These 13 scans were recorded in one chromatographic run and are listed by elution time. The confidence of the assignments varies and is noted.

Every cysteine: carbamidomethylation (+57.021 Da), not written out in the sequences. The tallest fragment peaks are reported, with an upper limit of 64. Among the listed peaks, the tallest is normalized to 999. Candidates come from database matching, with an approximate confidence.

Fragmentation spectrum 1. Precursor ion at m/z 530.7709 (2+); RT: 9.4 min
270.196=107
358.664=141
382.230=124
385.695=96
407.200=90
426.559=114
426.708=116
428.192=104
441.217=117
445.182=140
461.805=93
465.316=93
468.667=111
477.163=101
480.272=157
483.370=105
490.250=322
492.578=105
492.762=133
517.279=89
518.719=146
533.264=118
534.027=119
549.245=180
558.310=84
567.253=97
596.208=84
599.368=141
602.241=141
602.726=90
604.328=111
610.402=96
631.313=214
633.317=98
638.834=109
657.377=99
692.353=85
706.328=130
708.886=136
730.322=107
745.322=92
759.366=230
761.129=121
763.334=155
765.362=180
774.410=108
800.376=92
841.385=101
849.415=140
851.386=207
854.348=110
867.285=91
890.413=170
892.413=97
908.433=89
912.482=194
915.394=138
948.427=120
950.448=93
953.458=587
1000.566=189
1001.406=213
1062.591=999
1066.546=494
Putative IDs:
* SLTQNSAPSR, 45%
* another sequence or form, 55%
Ions assigned:
y5	517.279
b6	631.313
y7	759.366

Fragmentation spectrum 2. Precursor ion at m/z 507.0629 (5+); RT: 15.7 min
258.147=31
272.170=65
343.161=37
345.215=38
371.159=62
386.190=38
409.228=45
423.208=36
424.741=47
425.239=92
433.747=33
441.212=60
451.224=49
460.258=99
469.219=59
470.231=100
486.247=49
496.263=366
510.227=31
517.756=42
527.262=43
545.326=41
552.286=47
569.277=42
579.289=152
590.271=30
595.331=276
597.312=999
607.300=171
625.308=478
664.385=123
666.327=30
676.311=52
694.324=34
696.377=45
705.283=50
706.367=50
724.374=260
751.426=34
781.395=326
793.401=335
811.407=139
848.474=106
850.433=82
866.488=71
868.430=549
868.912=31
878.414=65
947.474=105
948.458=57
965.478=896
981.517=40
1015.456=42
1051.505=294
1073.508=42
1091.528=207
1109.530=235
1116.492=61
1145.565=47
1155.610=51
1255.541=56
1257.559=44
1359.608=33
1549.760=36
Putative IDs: no peptide assigned

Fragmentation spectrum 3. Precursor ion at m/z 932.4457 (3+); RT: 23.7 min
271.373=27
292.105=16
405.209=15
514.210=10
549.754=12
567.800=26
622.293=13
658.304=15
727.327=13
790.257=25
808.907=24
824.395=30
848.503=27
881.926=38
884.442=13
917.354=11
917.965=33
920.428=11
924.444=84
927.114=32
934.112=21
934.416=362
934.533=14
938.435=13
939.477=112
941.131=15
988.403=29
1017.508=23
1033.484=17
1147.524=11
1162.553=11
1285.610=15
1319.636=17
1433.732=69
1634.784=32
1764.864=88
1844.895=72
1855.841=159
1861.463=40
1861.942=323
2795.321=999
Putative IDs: unidentified

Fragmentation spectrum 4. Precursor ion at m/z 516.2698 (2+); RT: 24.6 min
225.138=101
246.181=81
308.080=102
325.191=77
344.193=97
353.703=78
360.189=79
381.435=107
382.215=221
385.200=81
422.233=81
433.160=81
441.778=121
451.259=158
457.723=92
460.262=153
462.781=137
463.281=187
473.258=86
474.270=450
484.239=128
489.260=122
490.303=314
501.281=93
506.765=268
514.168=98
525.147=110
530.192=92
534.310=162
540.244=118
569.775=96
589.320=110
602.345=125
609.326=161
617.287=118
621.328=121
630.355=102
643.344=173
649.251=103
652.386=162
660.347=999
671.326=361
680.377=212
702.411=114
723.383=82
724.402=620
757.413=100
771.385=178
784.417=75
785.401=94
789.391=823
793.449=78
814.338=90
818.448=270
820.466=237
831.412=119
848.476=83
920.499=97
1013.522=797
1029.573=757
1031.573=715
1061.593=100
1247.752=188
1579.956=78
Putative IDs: no peptide assigned

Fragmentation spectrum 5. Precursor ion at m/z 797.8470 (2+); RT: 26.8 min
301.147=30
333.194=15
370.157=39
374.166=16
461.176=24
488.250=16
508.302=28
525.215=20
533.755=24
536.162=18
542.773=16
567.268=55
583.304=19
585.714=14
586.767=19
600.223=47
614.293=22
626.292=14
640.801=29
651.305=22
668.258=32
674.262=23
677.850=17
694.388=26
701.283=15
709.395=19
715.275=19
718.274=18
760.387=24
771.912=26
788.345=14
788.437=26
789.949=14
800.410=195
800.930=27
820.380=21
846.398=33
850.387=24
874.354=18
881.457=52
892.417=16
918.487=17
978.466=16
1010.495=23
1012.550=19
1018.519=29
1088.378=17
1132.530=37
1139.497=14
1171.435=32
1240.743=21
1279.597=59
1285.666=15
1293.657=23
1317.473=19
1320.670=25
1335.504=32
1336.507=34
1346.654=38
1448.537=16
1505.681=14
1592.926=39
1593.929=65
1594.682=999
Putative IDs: no confident match

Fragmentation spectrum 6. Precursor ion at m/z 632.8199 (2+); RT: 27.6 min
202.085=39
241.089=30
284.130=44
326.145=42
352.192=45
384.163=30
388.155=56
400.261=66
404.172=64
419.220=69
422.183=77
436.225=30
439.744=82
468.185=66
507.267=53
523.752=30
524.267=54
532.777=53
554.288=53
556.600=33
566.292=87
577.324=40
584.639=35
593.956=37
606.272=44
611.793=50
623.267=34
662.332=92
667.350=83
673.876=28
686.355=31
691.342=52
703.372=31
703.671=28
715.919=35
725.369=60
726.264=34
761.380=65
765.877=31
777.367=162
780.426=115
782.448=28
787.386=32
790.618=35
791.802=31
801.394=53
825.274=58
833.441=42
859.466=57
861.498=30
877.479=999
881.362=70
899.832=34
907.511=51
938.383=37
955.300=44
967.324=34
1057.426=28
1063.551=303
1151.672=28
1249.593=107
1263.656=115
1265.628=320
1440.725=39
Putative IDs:
* NCIPLDTYLR, 20%
* GSGPRSSM(ox)KVDK, 10%
* another sequence or form, 70%
The evidence is split between these peptides.
Ions assigned under the best match:
b4-NH3	468.185
y5	667.350
y6	780.426
y7-H2O	859.466
y7	877.479

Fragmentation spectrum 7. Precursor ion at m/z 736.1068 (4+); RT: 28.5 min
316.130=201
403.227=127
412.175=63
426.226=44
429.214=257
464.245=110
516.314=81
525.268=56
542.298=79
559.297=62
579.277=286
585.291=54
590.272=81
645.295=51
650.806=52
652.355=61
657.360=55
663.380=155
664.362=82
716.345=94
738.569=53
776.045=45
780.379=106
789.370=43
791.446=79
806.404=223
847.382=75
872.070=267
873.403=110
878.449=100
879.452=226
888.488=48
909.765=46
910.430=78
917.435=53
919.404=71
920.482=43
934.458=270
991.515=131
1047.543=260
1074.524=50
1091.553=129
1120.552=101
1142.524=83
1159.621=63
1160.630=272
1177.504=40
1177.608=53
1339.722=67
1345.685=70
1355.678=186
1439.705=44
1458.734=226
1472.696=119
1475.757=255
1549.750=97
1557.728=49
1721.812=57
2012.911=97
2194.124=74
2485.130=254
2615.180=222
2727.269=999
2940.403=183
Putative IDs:
* TLLECGVRPGHGDFLFTGHMHFGEAR, 90%
Ions assigned:
y5	579.277
y11^2	645.295
y6	716.345
y7	847.382
y23^3	872.070
y24^3	909.765
y10	1142.524
y13	1549.750
y15	1721.812
y18	2012.911
y22	2485.130
y24	2727.269

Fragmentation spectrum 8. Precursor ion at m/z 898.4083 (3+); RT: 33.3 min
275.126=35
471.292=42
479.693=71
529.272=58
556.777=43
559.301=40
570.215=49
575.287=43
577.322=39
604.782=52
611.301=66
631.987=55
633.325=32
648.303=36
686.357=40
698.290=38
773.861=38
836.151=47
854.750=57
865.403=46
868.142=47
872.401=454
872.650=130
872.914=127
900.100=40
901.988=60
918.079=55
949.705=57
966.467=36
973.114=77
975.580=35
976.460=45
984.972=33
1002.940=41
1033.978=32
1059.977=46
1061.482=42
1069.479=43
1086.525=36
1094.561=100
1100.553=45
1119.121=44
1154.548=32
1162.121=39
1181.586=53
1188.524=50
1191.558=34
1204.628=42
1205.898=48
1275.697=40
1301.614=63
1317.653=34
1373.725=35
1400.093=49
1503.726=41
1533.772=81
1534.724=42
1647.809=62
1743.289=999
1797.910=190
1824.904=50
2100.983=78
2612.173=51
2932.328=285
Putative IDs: unknown

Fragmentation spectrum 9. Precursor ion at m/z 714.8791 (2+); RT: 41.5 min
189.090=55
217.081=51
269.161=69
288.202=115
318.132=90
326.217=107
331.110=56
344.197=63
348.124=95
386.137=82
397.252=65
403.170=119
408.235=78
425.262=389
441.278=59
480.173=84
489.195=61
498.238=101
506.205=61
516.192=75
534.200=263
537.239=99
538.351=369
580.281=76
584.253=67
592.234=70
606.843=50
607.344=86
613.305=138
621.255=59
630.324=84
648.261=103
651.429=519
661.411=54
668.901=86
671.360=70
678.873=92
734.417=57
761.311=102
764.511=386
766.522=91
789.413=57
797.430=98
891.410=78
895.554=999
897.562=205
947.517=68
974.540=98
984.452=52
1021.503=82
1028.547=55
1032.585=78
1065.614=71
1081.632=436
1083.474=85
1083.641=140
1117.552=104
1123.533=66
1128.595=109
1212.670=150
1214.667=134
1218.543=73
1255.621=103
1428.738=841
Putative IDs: no peptide assigned

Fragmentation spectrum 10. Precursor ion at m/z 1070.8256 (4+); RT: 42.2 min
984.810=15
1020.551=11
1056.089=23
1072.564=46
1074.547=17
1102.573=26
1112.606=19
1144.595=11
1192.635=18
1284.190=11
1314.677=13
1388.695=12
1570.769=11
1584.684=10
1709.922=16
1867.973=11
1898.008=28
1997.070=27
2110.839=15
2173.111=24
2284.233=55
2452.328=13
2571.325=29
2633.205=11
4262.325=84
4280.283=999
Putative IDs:
* MTDKNFLGRPVEVLLNDDLIVSTGFGSGLATVHVTTVVHK, 60%
* another sequence or form, 40%
Ions assigned:
y25^2	1284.190
b24^2	1314.677
b12	1388.695
y17	1709.922
y19	1898.008
y20	1997.070
b20	2284.233
b22-H2O	2452.328
b23	2571.325

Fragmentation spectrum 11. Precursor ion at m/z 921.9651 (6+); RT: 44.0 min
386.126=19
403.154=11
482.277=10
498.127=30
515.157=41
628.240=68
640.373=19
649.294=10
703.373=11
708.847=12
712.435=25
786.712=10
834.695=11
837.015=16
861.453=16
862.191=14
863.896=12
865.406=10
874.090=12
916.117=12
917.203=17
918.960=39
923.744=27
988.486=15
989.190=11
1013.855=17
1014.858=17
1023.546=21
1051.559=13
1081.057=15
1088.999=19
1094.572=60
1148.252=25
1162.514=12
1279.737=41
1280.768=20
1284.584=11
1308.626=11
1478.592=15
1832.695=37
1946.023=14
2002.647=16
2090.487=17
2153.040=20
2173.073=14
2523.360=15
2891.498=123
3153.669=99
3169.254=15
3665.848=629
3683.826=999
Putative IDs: unidentified

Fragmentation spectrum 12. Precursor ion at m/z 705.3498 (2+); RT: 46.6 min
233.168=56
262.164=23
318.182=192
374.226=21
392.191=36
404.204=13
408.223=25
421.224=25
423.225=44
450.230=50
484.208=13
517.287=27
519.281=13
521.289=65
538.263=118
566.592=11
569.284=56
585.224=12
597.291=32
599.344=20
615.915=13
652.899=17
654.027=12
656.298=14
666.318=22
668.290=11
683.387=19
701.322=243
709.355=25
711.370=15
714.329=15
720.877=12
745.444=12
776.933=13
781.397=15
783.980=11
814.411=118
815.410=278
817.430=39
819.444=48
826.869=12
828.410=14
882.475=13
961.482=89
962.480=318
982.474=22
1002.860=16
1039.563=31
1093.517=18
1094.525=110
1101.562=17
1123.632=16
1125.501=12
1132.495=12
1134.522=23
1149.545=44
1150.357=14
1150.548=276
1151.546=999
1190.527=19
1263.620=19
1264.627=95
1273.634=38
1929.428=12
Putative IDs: no confident match

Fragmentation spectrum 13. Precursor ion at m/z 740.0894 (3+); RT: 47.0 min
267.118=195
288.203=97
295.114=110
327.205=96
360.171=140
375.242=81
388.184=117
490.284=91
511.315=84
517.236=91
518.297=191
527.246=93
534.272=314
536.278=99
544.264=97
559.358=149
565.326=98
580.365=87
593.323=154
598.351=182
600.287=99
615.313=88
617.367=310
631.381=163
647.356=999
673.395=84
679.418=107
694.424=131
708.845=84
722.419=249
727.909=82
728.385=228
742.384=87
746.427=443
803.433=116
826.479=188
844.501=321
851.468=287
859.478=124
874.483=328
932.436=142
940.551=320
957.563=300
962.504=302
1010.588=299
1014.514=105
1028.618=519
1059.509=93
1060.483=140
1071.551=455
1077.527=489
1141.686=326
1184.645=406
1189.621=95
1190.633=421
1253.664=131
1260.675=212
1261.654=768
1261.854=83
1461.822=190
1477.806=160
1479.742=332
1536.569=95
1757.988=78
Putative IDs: no reliable match
Seems to contain ions of: VFSLAVNLIAIDSQVLCGAVK (3+, m/z 739.75): b5 518.297, y5 534.272, b6 617.367, y6 647.356, y7 746.427, y8 874.483, b10 1028.618, y11 1189.621

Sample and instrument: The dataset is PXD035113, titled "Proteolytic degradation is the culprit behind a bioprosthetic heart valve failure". The sample derives from Homo sapiens. Peptides were generated by digestion with trypsin. The peptides were measured on maXis.